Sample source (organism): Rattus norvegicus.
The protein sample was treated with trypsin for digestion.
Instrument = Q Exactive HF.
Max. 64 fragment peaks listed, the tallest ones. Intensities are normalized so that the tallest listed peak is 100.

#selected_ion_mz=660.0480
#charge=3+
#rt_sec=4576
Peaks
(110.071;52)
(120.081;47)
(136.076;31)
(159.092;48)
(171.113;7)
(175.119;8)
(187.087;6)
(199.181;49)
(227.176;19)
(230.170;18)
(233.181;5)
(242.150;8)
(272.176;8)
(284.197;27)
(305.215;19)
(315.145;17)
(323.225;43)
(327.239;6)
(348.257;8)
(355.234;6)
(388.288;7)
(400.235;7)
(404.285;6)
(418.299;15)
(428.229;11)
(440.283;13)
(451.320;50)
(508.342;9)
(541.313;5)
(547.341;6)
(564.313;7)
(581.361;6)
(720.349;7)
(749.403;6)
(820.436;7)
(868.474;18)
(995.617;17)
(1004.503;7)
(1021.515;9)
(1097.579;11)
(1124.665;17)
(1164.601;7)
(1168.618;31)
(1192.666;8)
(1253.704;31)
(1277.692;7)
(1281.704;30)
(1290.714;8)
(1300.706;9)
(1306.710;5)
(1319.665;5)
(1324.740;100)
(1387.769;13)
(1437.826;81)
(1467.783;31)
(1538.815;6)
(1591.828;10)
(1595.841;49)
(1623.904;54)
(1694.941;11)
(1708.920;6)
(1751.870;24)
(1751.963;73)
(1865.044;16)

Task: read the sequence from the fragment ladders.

The precursor, m/z 660.0480 with charge state 3+, has neutral mass 1977.122 Da.

Series: y; read from: C-terminus; start: water plus a proton (19.018):
y1 451.320: +432.302 = K(+304.21)
y 995.617: +544.297 = residues left unassigned
y 1124.665: +129.048 = E
y 1253.704: +129.039 = E
y 1324.740: +71.036 = A
y 1437.826: +113.086 = L/I
y 1623.904: +186.078 = W
y 1694.941: +71.037 = A
y 1751.963: +57.022 = G
y 1865.044: +113.081 = L/I
The gap from the last y ion to the whole peptide (MH+) is 113.09, which corresponds to L/I

b ladder (N-terminus first), start = proton (1.007):
b2 227.176: +226.169 = maybe L/I + L/I
b3 284.197: +57.021 = G
b4 355.234: +71.037 = A
b5 541.313: +186.079 = W

These singly charged ions give only part of the sequence: LLGAWLAEE[gap 544.297]K(tmtpro). Any L could be I.

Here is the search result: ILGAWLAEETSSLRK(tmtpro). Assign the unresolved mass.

The gap of 544.297 is TSSLR, calculated 544.297.
Its calculated mass is 1977.122 Da, and the precursor gives 1977.122.

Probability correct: 99%
Ion assignments:
| m/z | ion |
|---|---|
| 159.092 | Imm-W |
| 171.113 | internal-LG |
| 199.181 | a2 |
| 227.176 | b2 |
| 242.150 | internal-LGA |
| 284.197 | b3 |
| 305.215 | cleaved tag |
| 315.145 | internal-GAW |
| 327.239 | a4 |
| 355.234 | b4 |
| 428.229 | internal-LGAW |
| 451.320 | y1 |
| 541.313 | b5 |
| 995.617 | y6 |
| 1124.665 | y7 |
| 1253.704 | y8 |
| 1324.740 | y9 |
| 1437.826 | y10 |
| 1623.904 | y11 |
| 1694.941 | y12 |
| 1751.963 | y13 |
| 1865.044 | y14 |